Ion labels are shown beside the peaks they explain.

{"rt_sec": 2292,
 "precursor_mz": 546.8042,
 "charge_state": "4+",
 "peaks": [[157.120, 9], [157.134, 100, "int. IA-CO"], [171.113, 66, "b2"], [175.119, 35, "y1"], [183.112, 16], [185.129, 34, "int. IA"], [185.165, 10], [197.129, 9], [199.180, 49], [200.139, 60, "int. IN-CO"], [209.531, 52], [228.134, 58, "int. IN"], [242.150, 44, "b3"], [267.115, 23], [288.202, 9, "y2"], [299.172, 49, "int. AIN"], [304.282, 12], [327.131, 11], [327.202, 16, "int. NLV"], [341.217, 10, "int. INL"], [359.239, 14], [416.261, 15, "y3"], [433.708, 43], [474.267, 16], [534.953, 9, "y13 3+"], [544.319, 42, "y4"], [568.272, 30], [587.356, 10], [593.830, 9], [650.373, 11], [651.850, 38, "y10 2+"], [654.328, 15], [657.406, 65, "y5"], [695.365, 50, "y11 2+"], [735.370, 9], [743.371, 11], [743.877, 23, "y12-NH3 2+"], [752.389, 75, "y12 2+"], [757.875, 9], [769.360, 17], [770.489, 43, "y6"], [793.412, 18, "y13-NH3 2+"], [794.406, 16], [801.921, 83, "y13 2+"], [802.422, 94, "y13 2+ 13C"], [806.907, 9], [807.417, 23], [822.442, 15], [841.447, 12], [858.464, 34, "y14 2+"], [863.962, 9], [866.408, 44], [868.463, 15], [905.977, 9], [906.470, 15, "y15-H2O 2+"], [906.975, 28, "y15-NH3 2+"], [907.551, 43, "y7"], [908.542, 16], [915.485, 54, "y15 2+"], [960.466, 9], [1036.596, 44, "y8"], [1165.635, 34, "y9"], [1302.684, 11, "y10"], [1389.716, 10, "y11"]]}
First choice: GIAINLVNSHEEHLLQQIR (99%)
PTMs: none; Molecular formula: C95H158N30O29; Calculated monoisotopic mass: 2183.1811 Da; Matched intensity: 70%; Backbone bonds with an ion: 17 of 18; Source protein: RNA helicase (TGGT1_220860, A0A125YVU2); Residues whose order the peaks leave open: G1-I2

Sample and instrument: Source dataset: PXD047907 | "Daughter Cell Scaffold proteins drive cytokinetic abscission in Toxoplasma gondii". Species of origin: Toxoplasma gondii GT1. The study characterises Daughter Cell Scaffold proteins (DCS1, DCS2, PP2A-B2/DCS3) needed for cytokinetic abscission in Toxoplasma gondii tachyzoites. HA-tagged auxin-degradable strains and the parental Tir1 strain were used in anti-HA co-immunoprecipitations, with input and bound fractions analysed by mass spectrometry to find interacting partners. Sample conditions: material: tachyzoites. Proteolysis was carried out with trypsin. Spectra were acquired on Q Exactive.